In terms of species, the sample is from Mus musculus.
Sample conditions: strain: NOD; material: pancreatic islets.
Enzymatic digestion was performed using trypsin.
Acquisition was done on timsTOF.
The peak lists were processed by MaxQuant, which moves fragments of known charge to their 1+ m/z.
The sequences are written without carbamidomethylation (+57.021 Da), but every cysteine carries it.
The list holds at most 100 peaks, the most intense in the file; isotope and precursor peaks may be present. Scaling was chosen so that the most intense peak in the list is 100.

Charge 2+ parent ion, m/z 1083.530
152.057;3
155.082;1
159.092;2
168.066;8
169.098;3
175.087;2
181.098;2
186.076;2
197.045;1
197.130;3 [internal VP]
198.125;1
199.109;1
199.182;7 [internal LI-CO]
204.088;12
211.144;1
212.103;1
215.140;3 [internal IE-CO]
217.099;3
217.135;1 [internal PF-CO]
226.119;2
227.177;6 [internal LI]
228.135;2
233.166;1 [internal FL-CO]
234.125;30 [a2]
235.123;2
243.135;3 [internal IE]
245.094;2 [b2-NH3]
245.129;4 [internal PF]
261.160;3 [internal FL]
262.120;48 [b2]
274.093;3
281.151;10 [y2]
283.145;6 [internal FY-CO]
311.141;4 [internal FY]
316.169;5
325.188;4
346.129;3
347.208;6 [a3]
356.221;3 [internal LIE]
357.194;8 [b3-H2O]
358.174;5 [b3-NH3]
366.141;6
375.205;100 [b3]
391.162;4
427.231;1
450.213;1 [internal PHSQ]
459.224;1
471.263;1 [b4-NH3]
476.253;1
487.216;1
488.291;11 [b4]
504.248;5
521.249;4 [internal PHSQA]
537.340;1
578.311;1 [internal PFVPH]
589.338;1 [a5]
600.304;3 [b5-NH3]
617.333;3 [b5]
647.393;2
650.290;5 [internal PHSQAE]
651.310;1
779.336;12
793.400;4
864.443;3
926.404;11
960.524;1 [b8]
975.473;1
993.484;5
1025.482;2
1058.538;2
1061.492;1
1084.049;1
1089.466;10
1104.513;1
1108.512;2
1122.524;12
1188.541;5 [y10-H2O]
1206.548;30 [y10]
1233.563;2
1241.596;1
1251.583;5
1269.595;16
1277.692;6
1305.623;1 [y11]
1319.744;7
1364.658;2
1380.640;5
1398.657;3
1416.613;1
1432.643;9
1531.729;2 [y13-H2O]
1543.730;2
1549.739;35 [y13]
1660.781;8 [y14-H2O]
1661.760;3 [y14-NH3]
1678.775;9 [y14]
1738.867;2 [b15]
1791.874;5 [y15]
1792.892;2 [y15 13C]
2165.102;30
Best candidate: NFLIEPFVPHSQAEEFYV (90%)
Mods: none; Matched intensity: 61%; Cleavages seen: 8 of 17; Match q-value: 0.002; Protein: ATP-citrate synthase (Acly, Q91V92); Species: Mus musculus; Cleavage: one end was not made by the enzyme; Order not shown by the fragments: N1-F2, P6-F7, P9-E15, Y17-V18